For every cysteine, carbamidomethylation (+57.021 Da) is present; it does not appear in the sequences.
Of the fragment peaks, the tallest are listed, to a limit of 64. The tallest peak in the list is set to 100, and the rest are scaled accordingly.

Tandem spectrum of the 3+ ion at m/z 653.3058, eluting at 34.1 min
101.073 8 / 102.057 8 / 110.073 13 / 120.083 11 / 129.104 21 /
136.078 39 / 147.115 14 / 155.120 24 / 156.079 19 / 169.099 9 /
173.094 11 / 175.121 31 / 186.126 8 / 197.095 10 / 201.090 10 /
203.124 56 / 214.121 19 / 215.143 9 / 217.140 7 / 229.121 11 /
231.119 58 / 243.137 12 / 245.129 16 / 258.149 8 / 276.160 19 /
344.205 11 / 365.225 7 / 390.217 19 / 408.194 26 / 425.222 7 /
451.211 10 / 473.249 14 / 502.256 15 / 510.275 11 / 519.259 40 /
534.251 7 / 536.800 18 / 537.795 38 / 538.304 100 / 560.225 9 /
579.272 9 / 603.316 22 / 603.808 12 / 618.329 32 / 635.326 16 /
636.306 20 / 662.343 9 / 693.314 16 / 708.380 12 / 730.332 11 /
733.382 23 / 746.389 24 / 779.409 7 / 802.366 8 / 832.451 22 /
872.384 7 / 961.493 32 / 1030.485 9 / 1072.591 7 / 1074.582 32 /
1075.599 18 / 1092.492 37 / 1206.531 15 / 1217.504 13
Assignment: LTFHGICQECQENGKH, tentative
Neutral mass: 1956.896 Da
What each peak is: y_1 (156.079); immonium H (110.073); immonium F (120.083); b_2 (215.143); y_7 (872.384)

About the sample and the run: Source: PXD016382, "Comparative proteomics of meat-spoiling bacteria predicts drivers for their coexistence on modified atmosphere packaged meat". The sample: material: bacterial cells; medium: meat simulation medium; time: exponential growth phase. Proteins were subjected to digestion with trypsin. Peptides were fragmented with HCD and the spectra were recorded on Q Exactive HF-X.